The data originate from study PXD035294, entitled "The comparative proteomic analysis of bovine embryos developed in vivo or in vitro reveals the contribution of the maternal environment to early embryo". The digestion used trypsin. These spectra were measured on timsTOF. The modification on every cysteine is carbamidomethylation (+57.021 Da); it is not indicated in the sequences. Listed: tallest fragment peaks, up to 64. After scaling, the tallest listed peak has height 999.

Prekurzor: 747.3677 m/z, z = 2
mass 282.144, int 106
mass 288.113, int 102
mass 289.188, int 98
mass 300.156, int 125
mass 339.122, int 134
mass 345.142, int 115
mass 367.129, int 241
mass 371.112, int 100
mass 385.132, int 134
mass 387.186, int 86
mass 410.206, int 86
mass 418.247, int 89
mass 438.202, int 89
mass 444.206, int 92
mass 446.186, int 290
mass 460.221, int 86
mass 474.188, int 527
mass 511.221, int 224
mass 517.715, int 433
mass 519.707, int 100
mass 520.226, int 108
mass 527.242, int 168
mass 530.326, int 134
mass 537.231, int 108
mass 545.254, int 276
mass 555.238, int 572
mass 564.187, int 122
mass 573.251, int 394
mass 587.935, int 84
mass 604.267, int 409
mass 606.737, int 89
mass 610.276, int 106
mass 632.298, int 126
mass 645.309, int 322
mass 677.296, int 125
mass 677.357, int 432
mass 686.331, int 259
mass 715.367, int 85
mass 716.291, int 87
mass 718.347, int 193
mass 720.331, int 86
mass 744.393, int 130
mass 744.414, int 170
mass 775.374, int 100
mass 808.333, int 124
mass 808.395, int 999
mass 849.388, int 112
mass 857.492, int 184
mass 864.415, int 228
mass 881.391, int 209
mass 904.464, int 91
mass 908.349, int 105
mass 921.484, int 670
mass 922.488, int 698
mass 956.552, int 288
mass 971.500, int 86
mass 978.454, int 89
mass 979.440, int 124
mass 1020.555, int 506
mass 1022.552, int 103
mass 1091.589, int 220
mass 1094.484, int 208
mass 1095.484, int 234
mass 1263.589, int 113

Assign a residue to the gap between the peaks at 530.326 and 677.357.
The peaks are 147.031 apart, matching methionine (M) with oxidation with residue mass 147.035.

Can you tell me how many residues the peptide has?
14 amino acid residues.

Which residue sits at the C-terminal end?
K, that is, lysine.

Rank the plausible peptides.
EGTDAVIMM(+15.99)LQAAK, firm

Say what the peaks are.
288.11 → b3
289.19 → y3
385.13 → b4-H2O
387.19 → internal-TDAV
446.19 → a5
460.22 → internal-M(+15.99)LQA
474.19 → b5
520.23 → internal-MM(+15.99)LQ
530.33 → y5
545.25 → a6
555.24 → b6-H2O
573.25 → b6
677.36 → y6
686.33 → b7
715.37 → parent-CH4SO++
808.40 → y7
857.49 → y8-CH4SO
904.46 → y8-NH3
921.48 → y8
922.49 → y8 iso1
956.55 → y9-CH4SO
1020.56 → y9
1091.59 → y10

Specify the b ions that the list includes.
b3, b5, b6 and b7.

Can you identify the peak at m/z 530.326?
It is y5 at m/z 530.326: the last 5 residues (LQAAK), charge 1+.

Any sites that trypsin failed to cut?
Zero missed sites.